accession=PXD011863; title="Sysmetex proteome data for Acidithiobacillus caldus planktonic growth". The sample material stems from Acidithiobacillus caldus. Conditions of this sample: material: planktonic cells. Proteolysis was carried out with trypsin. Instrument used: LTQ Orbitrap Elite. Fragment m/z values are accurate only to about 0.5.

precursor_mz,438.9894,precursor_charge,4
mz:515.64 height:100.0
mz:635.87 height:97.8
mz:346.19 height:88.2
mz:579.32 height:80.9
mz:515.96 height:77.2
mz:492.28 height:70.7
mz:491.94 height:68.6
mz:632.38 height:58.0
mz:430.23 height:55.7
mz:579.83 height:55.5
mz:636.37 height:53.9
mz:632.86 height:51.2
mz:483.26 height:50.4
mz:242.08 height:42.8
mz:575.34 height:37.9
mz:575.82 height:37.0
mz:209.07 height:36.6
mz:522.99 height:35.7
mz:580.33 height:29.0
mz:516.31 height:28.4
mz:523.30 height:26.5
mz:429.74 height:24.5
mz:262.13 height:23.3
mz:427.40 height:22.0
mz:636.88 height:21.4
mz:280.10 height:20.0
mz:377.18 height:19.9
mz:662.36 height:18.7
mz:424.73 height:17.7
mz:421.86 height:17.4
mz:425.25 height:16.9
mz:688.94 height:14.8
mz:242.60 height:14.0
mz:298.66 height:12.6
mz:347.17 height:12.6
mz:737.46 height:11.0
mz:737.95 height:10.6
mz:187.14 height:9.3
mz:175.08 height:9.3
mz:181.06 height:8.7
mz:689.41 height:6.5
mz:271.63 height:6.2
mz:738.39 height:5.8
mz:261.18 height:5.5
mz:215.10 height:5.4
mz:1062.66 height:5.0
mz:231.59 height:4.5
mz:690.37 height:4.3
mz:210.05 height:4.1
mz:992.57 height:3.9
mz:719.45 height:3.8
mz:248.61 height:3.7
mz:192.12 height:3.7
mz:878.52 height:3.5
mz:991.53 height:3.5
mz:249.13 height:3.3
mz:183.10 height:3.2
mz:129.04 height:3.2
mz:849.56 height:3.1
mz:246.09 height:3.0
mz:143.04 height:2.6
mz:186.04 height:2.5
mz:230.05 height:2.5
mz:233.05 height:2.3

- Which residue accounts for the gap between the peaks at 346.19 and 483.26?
  The step is 137.07; histidine (H) has residue mass 137.06 and matches it.

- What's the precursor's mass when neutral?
  1751.928 Da. Working: subtract the proton mass 1.00728 from the m/z, then multiply by 4.

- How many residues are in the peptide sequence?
  Its length is 17 residues.

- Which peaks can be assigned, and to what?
  y1 +R at 175.08, y3 +GN at 346.19, y4 +H at 483.26, y4++ at 242.08, y5++ +L at 298.66, y8 +PGV at 849.56, y8++ at 425.25, y10 +GR at 1062.66, y11++ +S at 575.34, y12++ +N at 632.38, y13++ +L at 688.94, y14++ +P at 737.46, y15+++ +A at 515.64, b2 +HA at 209.07, b3 +A at 280.10, b4 +P at 377.18, b12++ at 579.32, b13++ +L at 635.87, b3-H2O at 262.13, a2 at 181.06, y14+++ or b10-H2O++ at 492.28

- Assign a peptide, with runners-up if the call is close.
  #1 HAAPLNSGRPGVLHGNR: very high